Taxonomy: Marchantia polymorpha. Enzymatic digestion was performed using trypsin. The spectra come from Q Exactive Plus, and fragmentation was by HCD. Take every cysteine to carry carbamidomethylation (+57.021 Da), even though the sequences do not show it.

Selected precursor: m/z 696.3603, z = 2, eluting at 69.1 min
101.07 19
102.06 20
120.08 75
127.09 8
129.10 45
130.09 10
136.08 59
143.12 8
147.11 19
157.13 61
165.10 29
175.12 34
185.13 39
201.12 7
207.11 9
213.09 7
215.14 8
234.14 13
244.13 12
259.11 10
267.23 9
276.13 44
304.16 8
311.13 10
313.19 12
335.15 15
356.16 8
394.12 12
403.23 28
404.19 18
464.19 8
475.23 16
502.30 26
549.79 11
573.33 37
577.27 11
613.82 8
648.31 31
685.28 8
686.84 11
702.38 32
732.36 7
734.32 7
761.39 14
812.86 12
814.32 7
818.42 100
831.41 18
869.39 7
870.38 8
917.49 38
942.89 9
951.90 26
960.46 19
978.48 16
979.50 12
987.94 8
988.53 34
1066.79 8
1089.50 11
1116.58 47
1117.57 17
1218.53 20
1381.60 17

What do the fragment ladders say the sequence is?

The precursor at m/z 696.3603, charge 2+, has a neutral mass of 1390.706 Da.

In the y series, reading runs from the C-terminus and begins at water plus a proton (19.018):
y1 175.12: +156.10 = R
y2 335.15: +160.03 = C(+57.02)
y3 464.19: +129.04 = E
y4 577.27: +113.08 = L/I
y5 648.31: +71.04 = A
y6 761.39: +113.08 = L/I
y7 818.42: +57.03 = G
y8 917.49: +99.07 = V
y9 988.53: +71.04 = A
y10 1116.58: +128.05 = Q
Subtracting the last y ion from MH+: 275.13 = tentatively F + Q, or K + M(+15.99), order unknown

b ions in order from the N-terminus, measured from a proton (1.007):
b2 276.13: +275.12 = tentatively F + Q, or K + M(+15.99), order unknown
b3 404.19: +128.06 = Q
b4 475.23: +71.04 = A

Putting the steps together: [275.12]QAVGLALECR. This is not a full sequence. I and L are not distinguished.

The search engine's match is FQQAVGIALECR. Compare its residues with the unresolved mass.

The gap of 275.12 is FQ, calculated 275.127.
The peptide's calculated mass is 1390.703 Da.

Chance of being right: 99%
Assigned peaks: 101.07 Imm-Q; 102.06 Imm-E; 120.08 Imm-F; 175.12 y1; 259.11 b2-17; 276.13 b2; 335.15 y2; 404.19 b3; 464.19 y3; 475.23 b4; 549.79 y10-18^2; 577.27 y4; 613.82 y11-18^2; 648.31 y5; 761.39 y6; 818.42 y7; 917.49 y8; 988.53 y9; 1116.58 y10
Apparently also in the isolation window: LAYDDKYEEEEEAVVER [z=3] - 185.13 b2; 304.16 y2; 403.23 y3; 502.30 y4; 573.33 y5; 702.38 y6; 960.46 y8; 1089.50 y9